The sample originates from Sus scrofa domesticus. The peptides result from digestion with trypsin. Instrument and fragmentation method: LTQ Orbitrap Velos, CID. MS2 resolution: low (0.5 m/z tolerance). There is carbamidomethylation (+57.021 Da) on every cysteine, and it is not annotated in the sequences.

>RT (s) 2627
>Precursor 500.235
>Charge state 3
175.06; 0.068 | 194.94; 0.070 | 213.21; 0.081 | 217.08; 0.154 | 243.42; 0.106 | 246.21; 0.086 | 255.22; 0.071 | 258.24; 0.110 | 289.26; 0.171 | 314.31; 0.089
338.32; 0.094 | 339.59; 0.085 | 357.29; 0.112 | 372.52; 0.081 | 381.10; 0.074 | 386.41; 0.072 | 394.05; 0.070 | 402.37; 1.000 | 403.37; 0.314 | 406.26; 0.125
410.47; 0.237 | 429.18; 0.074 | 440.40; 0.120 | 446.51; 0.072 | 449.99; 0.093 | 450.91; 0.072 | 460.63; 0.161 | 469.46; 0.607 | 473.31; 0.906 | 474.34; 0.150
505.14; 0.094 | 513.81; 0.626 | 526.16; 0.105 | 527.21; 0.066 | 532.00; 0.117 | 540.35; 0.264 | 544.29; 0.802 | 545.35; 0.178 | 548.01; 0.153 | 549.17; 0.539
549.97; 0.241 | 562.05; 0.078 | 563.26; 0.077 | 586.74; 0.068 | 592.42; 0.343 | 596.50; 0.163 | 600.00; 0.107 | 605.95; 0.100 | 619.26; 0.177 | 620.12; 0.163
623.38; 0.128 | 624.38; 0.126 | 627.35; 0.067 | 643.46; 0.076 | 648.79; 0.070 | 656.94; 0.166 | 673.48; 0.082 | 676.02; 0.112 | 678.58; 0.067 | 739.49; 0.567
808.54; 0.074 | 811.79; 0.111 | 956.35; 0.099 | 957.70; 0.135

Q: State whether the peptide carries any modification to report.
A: None.

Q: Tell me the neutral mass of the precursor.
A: 1497.683 Da; that is (m/z − 1.00728) times 3.

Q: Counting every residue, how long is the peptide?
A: 13 residues long.

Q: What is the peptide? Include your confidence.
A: QNFYADSEAAINR - very strong, 99%

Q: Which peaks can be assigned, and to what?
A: 175.06 [y1], 289.26 [y2], 402.37 [y3], 403.37 [y3 13C], 469.46 [b8-H2O²⁺], 473.31 [y4], 474.34 [y4 13C], 513.81 [b9²⁺], 540.35 [b10-H2O²⁺], 544.29 [y5], 545.35 [y5 13C], 549.17 [b10²⁺], 605.95 [b11²⁺], 673.48 [y6], 739.49 [b6]

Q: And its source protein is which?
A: Ferritin (FTMT, A0A8D1NHQ0), residues 70 to 82 (shared; other genes: 1).

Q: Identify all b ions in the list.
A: b6, b9, b10 and b11.